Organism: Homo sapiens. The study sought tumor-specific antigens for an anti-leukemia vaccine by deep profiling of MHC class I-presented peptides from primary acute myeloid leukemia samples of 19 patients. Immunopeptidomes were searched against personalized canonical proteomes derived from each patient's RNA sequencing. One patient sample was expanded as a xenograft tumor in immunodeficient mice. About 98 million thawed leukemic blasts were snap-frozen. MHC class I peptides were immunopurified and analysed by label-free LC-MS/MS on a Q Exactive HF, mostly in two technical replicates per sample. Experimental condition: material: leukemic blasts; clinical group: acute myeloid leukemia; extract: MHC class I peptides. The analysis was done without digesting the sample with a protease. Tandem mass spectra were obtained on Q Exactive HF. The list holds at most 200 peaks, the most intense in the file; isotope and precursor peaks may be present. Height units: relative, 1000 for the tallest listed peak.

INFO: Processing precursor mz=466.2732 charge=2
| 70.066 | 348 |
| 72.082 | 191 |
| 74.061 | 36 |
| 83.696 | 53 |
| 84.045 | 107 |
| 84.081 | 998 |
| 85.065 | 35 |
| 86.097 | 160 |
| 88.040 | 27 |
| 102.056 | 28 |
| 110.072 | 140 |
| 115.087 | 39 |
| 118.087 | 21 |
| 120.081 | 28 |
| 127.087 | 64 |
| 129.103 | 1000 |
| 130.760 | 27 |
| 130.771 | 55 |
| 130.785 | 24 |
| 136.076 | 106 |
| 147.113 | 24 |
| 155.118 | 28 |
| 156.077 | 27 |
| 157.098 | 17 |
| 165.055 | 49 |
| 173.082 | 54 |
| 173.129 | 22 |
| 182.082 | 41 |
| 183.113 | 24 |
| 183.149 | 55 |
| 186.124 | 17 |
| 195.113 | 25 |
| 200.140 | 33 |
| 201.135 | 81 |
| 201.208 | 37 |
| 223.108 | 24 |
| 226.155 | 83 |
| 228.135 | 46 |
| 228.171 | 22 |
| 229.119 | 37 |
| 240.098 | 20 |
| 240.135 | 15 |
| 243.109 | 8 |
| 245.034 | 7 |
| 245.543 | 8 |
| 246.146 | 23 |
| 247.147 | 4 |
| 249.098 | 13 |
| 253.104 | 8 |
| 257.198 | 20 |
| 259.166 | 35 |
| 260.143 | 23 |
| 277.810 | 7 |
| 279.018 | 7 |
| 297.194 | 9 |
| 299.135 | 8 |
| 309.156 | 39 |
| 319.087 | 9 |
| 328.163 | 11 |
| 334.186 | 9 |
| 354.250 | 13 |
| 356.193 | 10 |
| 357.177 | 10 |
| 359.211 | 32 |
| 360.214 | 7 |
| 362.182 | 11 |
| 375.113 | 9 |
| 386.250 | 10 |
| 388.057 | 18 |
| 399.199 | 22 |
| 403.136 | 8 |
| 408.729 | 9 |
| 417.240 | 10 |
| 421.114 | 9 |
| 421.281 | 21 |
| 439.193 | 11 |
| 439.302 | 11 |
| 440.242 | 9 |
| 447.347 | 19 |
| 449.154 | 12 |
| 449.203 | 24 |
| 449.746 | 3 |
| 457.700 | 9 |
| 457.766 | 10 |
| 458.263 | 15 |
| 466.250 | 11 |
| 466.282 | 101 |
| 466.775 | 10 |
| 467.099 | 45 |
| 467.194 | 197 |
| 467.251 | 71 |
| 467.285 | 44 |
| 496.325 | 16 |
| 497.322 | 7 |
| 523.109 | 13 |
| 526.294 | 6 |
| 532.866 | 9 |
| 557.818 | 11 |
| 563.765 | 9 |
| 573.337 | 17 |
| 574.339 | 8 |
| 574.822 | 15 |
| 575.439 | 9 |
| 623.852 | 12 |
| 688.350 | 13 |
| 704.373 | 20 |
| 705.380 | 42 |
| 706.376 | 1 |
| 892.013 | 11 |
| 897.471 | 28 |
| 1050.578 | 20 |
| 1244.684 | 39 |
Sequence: KVMKAQQV
Certainty: 90%
Molecular formula: C40H74N12O11S; Mass error: -0.2 ppm; Share of listed intensity explained: 28%; Bond coverage: 4 of 7; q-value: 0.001; Source protein: Armadillo repeat-containing protein 1 (ARMC1, Q9NVT9); Taxon: Homo sapiens; Precursor neutral mass: 930.532 Da
Ions assigned:
- y1 +V, 118.087
- y2 +Q, 246.146
- y5 +KAQ, 573.337
- y6 +M, 704.373
- b2 +KV, 228.171
- b3 +M, 359.211
- y2-18, 228.135
- y2-17, 229.119
- y3-18, 356.193
- y3-17, 357.177
- precursor-17^2+, 457.766
- imm V, 72.082
- imm Q-17, 84.045
- imm K-17, 84.081
- y2 iso1, 247.147
- b3 iso1, 360.214
- y5 iso1, 574.339